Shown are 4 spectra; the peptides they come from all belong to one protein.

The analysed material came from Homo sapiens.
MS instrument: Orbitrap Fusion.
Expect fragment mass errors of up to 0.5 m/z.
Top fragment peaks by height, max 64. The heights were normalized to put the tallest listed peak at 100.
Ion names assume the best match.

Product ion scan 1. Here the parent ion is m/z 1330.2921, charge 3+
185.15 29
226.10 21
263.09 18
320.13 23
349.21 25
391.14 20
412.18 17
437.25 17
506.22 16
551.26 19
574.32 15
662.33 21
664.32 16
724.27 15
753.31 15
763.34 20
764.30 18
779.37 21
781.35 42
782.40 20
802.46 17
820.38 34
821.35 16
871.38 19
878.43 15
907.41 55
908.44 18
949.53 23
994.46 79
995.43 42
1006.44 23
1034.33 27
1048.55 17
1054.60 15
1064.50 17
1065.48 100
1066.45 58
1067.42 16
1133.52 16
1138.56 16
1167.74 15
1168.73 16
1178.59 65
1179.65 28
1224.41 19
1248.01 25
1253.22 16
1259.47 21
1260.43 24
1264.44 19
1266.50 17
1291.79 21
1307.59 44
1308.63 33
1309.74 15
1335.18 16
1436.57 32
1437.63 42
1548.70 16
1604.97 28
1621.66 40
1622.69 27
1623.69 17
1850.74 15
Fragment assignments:
* 185.15 = y(1) +R[+10.0083]
* 412.18 = y(3) +LN
* 662.33 = y(5) +SY
* 763.34 = y(6) +T
* 820.38 = y(7) +G
* 907.41 = y(8) +S
* 994.46 = y(9) +S
* 1065.48 = y(10) +A
* 1178.59 = y(11) +I
* 1307.59 = y(12) +E
* 1436.57 = y(13) +E
* 1621.66 = y(15) +GQ
* 1850.74 = y(17) +TQ
* 320.13 = b(3) +GFD
* 781.35 = b(6) +FQW
* 391.14 = b(6)++
* 878.43 = b(7) +P
* 1006.44 = b(8) +Q
* 753.31 = a(6)
* 802.46 = y(7)-H2O or y(15)-H2O++
* 1604.97 = y(28)++ or b(28)-H2O++
* 782.40 = b(6) iso1
* 821.35 = y(7) iso1
* 908.44 = y(8) iso1
* 995.43 = y(9) iso1
* 1066.45 = y(10) iso1
* 1179.65 = y(11) iso1
* 1308.63 = y(12) iso1
* 1622.69 = y(15) iso1
Top candidate: GFDFQWPQPDK[+8.0142]PMFFYVTQGQEEIASSGTSYLNR[+10.0083] (99%)

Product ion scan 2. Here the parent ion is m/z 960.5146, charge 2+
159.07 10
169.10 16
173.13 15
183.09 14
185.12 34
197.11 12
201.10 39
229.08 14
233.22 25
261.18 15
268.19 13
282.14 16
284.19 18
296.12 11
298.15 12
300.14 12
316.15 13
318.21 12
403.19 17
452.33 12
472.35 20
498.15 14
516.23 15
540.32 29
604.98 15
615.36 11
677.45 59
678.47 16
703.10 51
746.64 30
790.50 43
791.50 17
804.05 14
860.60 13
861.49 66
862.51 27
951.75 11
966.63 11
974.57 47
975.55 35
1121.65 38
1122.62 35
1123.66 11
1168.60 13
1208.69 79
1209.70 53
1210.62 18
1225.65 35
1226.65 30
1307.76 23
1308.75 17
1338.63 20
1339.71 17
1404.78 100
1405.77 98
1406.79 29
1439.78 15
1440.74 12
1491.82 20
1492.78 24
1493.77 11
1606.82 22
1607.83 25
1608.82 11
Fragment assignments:
* 185.12 = y(1) +R[+10.0083]
* 298.15 = y(2) +I
* 540.32 = y(4) +NQ
* 677.45 = y(5) +H
* 790.50 = y(6) +L
* 861.49 = y(7) +A
* 974.57 = y(8) +L
* 1121.65 = y(9) +F
* 1208.69 = y(10) +S
* 604.98 = y(10)++
* 1307.76 = y(11) +V
* 1404.78 = y(12) +P
* 703.10 = y(12)++
* 1491.82 = y(13) +S
* 746.64 = y(13)++
* 1606.82 = y(14) +D
* 804.05 = y(14)++
* 860.60 = y(15)++ +I
* 201.10 = b(2) +EA
* 516.23 = b(5) +IDS
* 183.09 = b(2)-H2O
* 296.12 = b(3)-H2O
* 498.15 = b(5)-H2O
* 1225.65 = b(12)-H2O
* 173.13 = a(2)
* 951.75 = precursor-H2O++
* 678.47 = y(5) iso1
* 791.50 = y(6) iso1
* 862.51 = y(7) iso1
* 975.55 = y(8) iso1
* 1209.70 = y(10) iso1
* 1226.65 = b(12)-H2O iso1
* 1308.75 = y(11) iso1
* 1405.77 = y(12) iso1
* 1607.83 = y(14) iso1
Top candidate: EAIDSPVSFLALHNQIR[+10.0083] (99%)

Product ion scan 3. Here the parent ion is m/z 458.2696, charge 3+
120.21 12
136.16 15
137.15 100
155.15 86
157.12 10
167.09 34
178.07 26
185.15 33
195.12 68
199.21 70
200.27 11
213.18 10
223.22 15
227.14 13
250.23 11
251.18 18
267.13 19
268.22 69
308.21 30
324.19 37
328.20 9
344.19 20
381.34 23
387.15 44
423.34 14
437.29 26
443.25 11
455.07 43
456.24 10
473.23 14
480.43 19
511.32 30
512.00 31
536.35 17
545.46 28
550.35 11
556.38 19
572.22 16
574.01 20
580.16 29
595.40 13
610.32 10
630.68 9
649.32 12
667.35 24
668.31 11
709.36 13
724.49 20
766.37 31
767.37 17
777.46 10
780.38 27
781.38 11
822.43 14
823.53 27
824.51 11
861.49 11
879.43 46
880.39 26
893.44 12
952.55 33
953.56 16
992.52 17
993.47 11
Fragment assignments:
* 155.15 = y(1) +K[+8.0142]
* 268.22 = y(2) +I
* 381.34 = y(3) +I
* 480.43 = y(4) +V
* 595.40 = y(5) +D
* 724.49 = y(6) +E
* 823.53 = y(7) +V
* 952.55 = y(8) +E
* 545.46 = y(9)++ +H
* 574.01 = y(10)++ +G
* 630.68 = y(11)++ +L
* 227.14 = b(2) +LL
* 550.35 = b(5) +GHE
* 649.32 = b(6) +V
* 893.44 = b(8) +ED
* 992.52 = b(9) +V
* 610.32 = b(11)++ +II
* 137.15 = y(1)-H2O
* 250.23 = y(2)-H2O
* 251.18 = y(2)-NH3
* 199.21 = a(2)
* 824.51 = y(7) iso1
* 953.56 = y(8) iso1
* 993.47 = b(9) iso1
Top candidate: LLGHEVEDVIIK[+8.0142] (99%)

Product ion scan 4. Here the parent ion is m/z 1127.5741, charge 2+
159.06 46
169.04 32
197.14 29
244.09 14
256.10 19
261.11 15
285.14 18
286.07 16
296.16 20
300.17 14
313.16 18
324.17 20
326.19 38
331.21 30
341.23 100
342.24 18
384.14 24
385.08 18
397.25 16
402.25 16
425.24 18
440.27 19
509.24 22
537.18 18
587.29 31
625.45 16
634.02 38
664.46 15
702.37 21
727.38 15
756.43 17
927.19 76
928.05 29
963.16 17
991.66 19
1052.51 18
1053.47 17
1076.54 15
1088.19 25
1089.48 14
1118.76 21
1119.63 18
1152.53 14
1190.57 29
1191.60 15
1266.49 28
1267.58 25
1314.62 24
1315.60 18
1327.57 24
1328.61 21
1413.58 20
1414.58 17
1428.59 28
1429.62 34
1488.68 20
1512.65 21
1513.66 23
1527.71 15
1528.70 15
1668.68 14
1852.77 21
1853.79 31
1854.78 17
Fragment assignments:
* 341.23 = y(2) +WK[+8.0142]
* 440.27 = y(3) +V
* 587.29 = y(4) +F
* 702.37 = y(5) +D
* 1076.54 = y(8) +FQV
* 1190.57 = y(9) +N
* 1327.57 = y(10) +H
* 664.46 = y(10)++
* 1428.59 = y(11) +T
* 1527.71 = y(12) +V
* 1852.77 = y(15) +PVE
* 331.21 = b(4)
* 402.25 = b(5) +A
* 727.38 = b(8) +PVE
* 324.17 = y(2)-NH3
* 256.10 = b(3)-H2O
* 313.16 = b(4)-H2O
* 384.14 = b(5)-H2O
* 927.19 = y(15)++ or b(10)
* 1118.76 = precursor-H2O++
* 159.06 = imm W
* 1191.60 = y(9) iso1
* 1328.61 = y(10) iso1
* 1528.70 = y(12) iso1
Top candidate: SSVGAPVEVTHNFQVDFVWK[+8.0142] (99%)

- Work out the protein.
  Regulator of nonsense transcripts 1 (UPF1, Q92900).

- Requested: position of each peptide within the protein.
  SSVGAPVEVTHNFQVDFVWK (408-427), LLGHEVEDVIIK (456-467), EAIDSPVSFLALHNQIR (561-577), GFDFQWPQPDKPMFFYVTQGQEEIASSGTSYLNR (745-778).

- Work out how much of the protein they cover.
  The peptides cover 83 of the 1129 residues, i.e. 7%.